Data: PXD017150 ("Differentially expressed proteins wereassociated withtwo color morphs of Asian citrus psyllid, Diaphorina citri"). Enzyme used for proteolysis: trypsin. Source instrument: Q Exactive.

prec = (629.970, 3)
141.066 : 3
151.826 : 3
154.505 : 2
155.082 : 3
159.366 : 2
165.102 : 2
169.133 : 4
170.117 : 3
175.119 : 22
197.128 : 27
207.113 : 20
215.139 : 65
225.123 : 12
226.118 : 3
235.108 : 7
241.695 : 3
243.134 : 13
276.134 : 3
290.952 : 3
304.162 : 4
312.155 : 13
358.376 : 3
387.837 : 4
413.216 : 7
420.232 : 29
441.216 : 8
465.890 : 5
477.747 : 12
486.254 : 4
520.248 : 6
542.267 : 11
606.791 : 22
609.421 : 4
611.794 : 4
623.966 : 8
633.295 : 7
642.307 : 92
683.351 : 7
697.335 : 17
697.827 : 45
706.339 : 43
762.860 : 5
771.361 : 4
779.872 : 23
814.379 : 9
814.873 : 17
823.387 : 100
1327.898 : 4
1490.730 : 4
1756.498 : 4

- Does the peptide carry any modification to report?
  Negative.

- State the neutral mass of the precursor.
  1886.888 Da. Working: subtract the proton mass 1.00728 from the m/z, then multiply by 3.

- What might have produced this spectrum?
  ELSFQAEEDRKNHER
Confidence: 99%

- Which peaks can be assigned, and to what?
  y_13++: 823.387
y_10++: 642.307
a_2: 215.139
y_11-NH3++: 697.827
y_11++: 706.339
y_6++: 420.232
y_12++: 779.872
y_9++: 606.791
y_1: 175.119
int SF-CO: 207.113
y_11-H2O++: 697.335
y_13-NH3++: 814.873
b_2: 243.134
b_3-H2O: 312.155
b_2-H2O: 225.123
y_7++: 477.747
y_8++: 542.267
y_13-H2O++: 814.379
y_3: 441.216
precursor-H2O+++: 623.966
y_5: 683.351
int SF: 235.108
y_10-H2O++: 633.295
y_12+++: 520.248
y_12-NH3++: 771.361
y_2: 304.162
int FQ: 276.134